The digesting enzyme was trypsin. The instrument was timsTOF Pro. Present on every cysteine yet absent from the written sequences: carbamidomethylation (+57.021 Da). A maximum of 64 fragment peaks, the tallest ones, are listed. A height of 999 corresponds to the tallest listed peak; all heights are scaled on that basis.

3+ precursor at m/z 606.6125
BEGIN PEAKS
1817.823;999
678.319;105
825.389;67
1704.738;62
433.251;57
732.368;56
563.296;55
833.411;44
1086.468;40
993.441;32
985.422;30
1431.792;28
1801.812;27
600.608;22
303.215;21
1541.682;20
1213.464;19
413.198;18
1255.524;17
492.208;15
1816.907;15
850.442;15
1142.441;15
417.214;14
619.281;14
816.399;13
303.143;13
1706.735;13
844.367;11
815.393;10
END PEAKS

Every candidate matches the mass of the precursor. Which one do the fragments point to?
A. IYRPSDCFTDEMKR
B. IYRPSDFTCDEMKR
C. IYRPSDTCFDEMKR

(C)
Ion types: b and y; matched: 9 for A, 9 for B and 15 for C.

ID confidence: 99%
Fragment ions:
- 1817.823: prec
- 678.319: y(5)
- 825.389: y(6)
- 1704.738: y(13)
- 433.251: b(3)
- 732.368: b(6)
- 563.296: y(4)
- 833.411: b(7)
- 1086.468: y(8)
- 993.441: b(8)
- 985.422: y(7)
- 600.608: prec-H2O+++
- 303.215: y(2)
- 1541.682: y(12)
- 413.198: y(6)++
- 1255.524: b(10)
- 417.214: b(7)++
- 816.399: b(7)-NH3
- 844.367: y(13)-NH3++
- 815.393: b(7)-H2O